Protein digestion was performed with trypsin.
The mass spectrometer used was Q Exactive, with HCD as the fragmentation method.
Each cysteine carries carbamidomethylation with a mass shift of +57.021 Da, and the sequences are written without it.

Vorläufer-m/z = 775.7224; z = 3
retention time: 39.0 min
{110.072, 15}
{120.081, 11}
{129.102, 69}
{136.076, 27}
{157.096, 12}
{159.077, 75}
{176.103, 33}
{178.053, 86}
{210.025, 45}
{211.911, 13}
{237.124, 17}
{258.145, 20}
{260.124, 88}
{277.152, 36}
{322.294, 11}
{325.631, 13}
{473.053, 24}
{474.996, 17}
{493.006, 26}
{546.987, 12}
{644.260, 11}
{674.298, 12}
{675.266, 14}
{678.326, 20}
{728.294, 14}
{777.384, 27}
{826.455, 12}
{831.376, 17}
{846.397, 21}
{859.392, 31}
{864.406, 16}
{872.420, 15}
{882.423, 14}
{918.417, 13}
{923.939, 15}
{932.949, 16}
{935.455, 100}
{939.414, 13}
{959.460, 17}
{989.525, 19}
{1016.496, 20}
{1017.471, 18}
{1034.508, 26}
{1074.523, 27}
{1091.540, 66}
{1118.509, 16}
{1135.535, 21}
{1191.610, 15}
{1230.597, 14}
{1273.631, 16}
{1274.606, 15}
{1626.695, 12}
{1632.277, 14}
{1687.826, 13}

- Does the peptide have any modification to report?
  Affirmative: citrullination on R22.

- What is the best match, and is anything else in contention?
  KYSQGNVSAVGVTYDGHTALTR[Deamidated] (confidence 90%)

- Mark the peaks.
  935.455 → b9
260.124 → y2-NH3
159.077 → y1-NH3
129.102 → internal VG-CO
1091.540 → b11
277.152 → y2
176.103 → y1
777.384 → b7
1074.523 → b11-NH3
136.076 → imm(Y)
1034.508 → b10
846.397 → b8-H2O
1135.535 → y10
1016.496 → b10-H2O
678.326 → b6
258.145 → internal VSA
1017.471 → y9-NH3
959.460 → b19-H2O++
864.406 → b8
1118.509 → y10-NH3
1273.631 → b13-H2O
932.949 → b18++
872.420 → y17-H2O++
923.939 → b18-H2O++
1274.606 → y12-NH3
110.072 → imm(H)
882.423 → b17++
918.417 → b9-NH3
157.096 → internal VG

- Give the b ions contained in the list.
  b6, b7, b8, b9, b10, b11, b17 and b18.